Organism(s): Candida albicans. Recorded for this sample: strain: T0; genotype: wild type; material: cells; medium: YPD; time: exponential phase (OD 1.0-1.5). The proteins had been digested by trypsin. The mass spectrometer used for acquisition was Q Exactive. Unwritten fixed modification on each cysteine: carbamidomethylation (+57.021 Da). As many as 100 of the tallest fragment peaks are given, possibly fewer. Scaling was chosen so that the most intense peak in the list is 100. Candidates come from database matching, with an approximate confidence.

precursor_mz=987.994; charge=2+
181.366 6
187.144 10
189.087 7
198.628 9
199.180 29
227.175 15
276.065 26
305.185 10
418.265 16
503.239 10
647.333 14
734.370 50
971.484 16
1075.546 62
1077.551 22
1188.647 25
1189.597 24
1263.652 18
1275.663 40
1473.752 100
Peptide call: LLCDPTSINQVSNDLSAK 0.90
Modifications: only the fixed ones
Calculated monoisotopic mass: 1973.9728 Da
Share of listed intensity explained: 73%
Backbone bonds with an ion: 8 of 17
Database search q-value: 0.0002
Peak annotations:
189.087 int. TS
199.180 a2
227.175 b2
276.065 int. CD
305.185 y3
418.265 y4
647.333 y6
734.370 y7
1075.546 y10
1275.663 y12
1473.752 y14